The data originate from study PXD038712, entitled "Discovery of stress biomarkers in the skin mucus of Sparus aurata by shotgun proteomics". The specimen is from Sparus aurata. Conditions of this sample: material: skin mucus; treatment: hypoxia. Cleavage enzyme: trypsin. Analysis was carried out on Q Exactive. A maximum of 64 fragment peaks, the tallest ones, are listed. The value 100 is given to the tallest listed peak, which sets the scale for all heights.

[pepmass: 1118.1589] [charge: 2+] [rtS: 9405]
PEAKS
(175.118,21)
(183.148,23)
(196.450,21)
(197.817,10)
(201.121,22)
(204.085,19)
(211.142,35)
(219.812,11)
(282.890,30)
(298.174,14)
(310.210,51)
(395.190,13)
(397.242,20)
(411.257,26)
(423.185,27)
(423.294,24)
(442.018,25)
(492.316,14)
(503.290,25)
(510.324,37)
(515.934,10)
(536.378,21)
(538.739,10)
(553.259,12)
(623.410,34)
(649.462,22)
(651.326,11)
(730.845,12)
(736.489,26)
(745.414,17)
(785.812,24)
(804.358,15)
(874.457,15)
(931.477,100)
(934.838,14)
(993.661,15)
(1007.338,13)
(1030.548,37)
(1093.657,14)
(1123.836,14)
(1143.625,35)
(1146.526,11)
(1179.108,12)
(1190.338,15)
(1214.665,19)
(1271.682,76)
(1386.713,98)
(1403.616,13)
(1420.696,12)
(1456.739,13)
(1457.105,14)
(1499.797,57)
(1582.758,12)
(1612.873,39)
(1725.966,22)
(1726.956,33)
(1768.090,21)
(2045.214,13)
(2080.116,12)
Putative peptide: LSPLVLLLDGALVGELETVQR (probable, 90%)
Modifications: none | Calculated monoisotopic mass: 2234.2886 Da | Precursor error: +6.6 ppm | Organism: Sparus aurata | Residues whose order the peaks leave open: L1-S2, L16-E17, T18-Q20
Peaks accounted for:
| m/z | ion |
|---|---|
| 175.118 | y1 |
| 503.290 | y4 |
| 745.414 | y6 |
| 874.457 | y7 |
| 931.477 | y8 |
| 1030.548 | y9 |
| 1143.625 | y10 |
| 1214.665 | y11 |
| 1271.682 | y12 |
| 1386.713 | y13 |
| 1499.797 | y14 |
| 1612.873 | y15 |
| 1725.966 | y16 |
| 201.121 | b2 |
| 298.174 | b3 |
| 411.257 | b4 |
| 510.324 | b5 |
| 623.410 | b6 |
| 736.489 | b7 |
| 492.316 | b5-H2O |
| 183.148 | internal-PL-CO |
| 211.142 | internal-PL |
| 310.210 | internal-PLV |
| 397.242 | internal-SPLV |
| 423.294 | internal-PLVL |
| 536.378 | internal-PLVLL |
| 649.462 | internal-PLVLLL |
| 1726.956 | y16 13C |